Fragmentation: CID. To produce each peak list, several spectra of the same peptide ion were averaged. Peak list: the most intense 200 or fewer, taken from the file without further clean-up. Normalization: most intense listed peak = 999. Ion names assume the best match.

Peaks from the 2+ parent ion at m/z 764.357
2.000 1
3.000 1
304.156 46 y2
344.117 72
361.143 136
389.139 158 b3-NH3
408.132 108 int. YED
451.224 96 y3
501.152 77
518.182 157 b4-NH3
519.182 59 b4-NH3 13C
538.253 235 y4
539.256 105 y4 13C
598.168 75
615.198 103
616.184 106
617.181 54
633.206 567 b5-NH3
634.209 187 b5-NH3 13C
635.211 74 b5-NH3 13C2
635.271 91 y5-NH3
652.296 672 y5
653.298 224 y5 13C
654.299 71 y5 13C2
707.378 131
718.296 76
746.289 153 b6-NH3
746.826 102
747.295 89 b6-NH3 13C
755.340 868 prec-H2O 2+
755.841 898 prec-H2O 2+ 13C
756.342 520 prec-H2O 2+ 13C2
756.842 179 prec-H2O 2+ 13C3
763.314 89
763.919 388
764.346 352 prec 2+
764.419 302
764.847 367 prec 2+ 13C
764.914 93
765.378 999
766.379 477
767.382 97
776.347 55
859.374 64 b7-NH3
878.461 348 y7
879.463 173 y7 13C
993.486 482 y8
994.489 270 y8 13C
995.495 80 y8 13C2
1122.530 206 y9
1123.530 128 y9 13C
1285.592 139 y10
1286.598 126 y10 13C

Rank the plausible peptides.
* QNYEDILNSFER | 99%

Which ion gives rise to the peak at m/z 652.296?
m/z 652.296 is identified as y5, representing the last 5 residues (NSFER), charge 1+.